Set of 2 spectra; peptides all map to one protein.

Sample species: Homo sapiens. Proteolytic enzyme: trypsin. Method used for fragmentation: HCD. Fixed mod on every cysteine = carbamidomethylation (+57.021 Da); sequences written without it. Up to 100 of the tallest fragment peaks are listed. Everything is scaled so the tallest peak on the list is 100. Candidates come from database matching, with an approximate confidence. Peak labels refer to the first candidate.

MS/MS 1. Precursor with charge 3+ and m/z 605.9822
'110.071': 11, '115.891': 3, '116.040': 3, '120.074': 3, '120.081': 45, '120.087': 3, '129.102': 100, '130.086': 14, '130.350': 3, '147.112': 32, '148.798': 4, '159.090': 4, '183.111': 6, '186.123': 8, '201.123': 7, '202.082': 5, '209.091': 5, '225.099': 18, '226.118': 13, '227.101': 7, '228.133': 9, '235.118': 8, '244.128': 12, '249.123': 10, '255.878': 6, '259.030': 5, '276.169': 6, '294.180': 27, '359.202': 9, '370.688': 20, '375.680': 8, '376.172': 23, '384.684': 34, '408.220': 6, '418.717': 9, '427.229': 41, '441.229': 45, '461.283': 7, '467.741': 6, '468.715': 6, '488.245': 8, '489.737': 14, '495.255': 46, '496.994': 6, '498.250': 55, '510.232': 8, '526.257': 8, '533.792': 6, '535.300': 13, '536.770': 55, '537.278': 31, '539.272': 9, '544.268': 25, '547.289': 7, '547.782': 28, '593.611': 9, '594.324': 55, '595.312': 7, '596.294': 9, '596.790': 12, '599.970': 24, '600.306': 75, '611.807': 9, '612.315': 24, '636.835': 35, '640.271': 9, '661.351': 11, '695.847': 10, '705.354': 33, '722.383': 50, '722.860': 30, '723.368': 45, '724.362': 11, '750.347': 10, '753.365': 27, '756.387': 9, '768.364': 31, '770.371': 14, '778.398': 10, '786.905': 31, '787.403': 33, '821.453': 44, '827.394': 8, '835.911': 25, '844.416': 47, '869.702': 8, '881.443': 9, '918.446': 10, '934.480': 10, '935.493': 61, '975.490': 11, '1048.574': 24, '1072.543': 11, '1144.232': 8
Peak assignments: y1 147.112, y2 294.180, y3 408.220, y4 495.255, y5 594.324, y6 722.383, y7 821.453, y8 935.493, y9 1048.574, y11²⁺ 636.835, y13²⁺ 722.860, y14²⁺ 786.905, y15²⁺ 844.416, b2 244.128, b5 544.268, b7 768.364, b7²⁺ 384.684, b8 881.443, b8²⁺ 441.229, b9²⁺ 498.250, b10²⁺ 547.782, b11²⁺ 611.807, b12²⁺ 661.351, y1-H2O 129.102, y1-NH3 130.086, y2-H2O 276.169, y6-NH3 705.354, y14-NH3²⁺ 778.398, y15-NH3²⁺ 835.911, b2-H2O 226.118, b2-NH3 227.101, b5-H2O 526.257, b7-H2O 750.347, b7-H2O²⁺ 375.680, b7-NH3²⁺ 376.172, b9-NH3²⁺ 489.737, b10-NH3²⁺ 539.272, b13-H2O²⁺ 695.847, b14-NH3²⁺ 753.365, parent-H2O³⁺ 599.970, parent-NH3³⁺ 600.306, internal-KG 186.123, internal-SN 202.082, internal-SH 225.099, internal-LN 228.133, imm. H 110.071, imm. F 120.081, y13²⁺+i 723.368, y14²⁺+i 787.403
ID: KN(deam)KGDSHLNVQVSNFK
Confidence: confident, 99%
Alternatives: -

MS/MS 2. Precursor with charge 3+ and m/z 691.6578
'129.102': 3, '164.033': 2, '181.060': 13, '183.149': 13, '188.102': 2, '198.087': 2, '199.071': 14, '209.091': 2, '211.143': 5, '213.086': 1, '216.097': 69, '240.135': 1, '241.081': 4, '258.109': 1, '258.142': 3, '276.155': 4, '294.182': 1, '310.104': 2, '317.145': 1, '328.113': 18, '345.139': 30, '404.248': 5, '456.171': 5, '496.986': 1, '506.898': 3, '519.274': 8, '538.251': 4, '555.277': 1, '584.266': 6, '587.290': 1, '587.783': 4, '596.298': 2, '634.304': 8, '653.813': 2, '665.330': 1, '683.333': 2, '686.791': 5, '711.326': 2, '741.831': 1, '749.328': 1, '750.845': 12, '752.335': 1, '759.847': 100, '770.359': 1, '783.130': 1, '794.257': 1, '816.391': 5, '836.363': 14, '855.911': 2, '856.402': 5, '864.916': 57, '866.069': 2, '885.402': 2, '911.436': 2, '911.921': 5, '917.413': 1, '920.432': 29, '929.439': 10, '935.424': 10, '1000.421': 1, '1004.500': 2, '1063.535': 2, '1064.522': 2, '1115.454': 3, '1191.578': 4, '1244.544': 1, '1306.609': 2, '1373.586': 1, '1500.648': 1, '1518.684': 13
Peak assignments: y2 276.155, y3 404.248, y4 519.274, y5 634.304, y6 749.328, y7 836.363, y8 935.424, y9 1063.535, y10 1191.578, y10²⁺ 596.298, y11 1306.609, y11²⁺ 653.813, y12²⁺ 711.326, y13 1518.684, y13²⁺ 759.847, y14²⁺ 816.391, y15²⁺ 864.916, y16²⁺ 929.439, b2 216.097, b3 345.139, b5 555.277, y1-H2O 129.102, y2-H2O 258.142, y8-H2O 917.413, y10-H2O²⁺ 587.290, y10-NH3²⁺ 587.783, y13-H2O²⁺ 750.845, y15-H2O²⁺ 855.911, y15-NH3²⁺ 856.402, y16-H2O²⁺ 920.432, b2-H2O 198.087, b2-NH3 199.071, b3-NH3 328.113, b5-NH3 538.251, a2 188.102, a3 317.145, internal-PI-CO 183.149, internal-PI 211.143, internal-PD 213.086, internal-QE 258.109, internal-PDDQ 456.171, internal-PDDQK 584.266, internal-PDDQKV 683.333
ID: SQEPIPDDQKVSDDDKEK
Confidence: confident, 99%
Alternatives: -

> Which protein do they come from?
Protein LYRIC (MTDH, Q86UE4).

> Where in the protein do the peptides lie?
KNKGDSHLNVQVSNFK (246-261), SQEPIPDDQKVSDDDKEK (415-432).

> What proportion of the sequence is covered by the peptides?
Of 582 residues, they cover 34 (6%).